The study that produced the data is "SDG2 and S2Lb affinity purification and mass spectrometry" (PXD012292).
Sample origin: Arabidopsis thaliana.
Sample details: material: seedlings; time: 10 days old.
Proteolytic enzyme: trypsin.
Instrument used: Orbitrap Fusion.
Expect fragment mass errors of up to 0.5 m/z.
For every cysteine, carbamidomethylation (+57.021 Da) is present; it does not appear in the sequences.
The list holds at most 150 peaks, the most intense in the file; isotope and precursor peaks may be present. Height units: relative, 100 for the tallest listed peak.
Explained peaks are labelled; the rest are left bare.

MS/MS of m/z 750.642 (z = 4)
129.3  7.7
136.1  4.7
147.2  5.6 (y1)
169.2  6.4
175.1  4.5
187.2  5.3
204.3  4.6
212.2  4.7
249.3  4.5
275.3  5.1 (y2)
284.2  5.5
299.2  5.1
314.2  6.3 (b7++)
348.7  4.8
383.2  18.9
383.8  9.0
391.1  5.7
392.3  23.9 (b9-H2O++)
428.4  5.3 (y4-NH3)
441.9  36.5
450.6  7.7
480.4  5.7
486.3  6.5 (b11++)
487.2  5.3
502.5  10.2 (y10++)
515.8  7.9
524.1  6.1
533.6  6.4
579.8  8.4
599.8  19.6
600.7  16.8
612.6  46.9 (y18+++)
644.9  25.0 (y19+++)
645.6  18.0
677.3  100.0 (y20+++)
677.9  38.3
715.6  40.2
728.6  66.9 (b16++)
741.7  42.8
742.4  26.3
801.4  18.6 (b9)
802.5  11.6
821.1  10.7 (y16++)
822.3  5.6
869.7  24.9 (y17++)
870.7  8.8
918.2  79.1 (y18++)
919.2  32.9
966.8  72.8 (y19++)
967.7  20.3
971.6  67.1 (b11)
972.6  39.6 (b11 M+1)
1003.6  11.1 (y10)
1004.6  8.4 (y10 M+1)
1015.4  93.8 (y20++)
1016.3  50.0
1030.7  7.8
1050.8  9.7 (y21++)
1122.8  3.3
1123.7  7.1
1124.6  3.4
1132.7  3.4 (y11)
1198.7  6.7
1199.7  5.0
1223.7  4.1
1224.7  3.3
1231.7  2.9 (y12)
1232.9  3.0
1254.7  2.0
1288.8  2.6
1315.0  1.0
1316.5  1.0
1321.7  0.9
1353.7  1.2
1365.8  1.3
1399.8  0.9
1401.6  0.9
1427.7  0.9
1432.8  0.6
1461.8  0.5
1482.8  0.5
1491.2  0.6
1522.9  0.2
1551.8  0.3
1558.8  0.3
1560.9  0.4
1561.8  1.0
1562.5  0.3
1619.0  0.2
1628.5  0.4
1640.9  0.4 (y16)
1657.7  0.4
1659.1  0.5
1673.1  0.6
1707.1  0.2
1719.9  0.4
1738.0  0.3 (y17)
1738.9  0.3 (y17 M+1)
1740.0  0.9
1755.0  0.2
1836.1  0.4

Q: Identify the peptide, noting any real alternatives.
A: RVDAGGASSVAPPPPPPTNVESGGEEVAVKK [0.98]

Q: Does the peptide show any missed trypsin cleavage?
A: After R1 and K30; 2 in total.